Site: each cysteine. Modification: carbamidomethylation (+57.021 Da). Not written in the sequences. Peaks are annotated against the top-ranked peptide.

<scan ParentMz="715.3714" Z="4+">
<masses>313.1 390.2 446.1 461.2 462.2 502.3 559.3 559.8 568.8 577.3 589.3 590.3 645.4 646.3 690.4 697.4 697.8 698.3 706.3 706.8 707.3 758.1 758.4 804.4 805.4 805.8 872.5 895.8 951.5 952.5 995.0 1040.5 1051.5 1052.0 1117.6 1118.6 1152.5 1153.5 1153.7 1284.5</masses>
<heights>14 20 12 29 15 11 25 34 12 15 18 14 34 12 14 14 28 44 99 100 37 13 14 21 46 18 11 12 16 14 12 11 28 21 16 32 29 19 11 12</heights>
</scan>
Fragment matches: 446.1 [y4] | 645.4 [y7 +GAA] | 758.4 [y8 +L] | 313.1 [b3 +AIQ] | 995.0 [b19(2+)] | 1051.5 [b20(2+) +L] | 1040.5 [y11-NH3] | 646.3 [y7 13C]
Best hit: AIQGERQGLAYSDEIAVDALLGAAEAAR
Estimated confidence: tentative, 60%
Alternatives: something else [tentative, 40%]
Observed mass: 2857.456 Da

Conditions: Taxonomy: Acidithiobacillus caldus. Part of a biomining project studying planktonic and mineral-attached (biofilm) cells of acidophilic bacteria during chalcopyrite bioleaching, alone or in combinations and inoculation orders. This dataset holds proteomes of planktonic Acidithiobacillus caldus cells. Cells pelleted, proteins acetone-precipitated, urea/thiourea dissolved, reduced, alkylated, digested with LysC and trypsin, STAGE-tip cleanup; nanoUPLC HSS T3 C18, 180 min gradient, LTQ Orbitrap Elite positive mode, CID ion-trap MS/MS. Recorded for this sample: material: planktonic cells. Proteins were subjected to digestion with trypsin. The peptides were measured on LTQ Orbitrap Elite. Expect fragment mass errors of up to 0.5 m/z.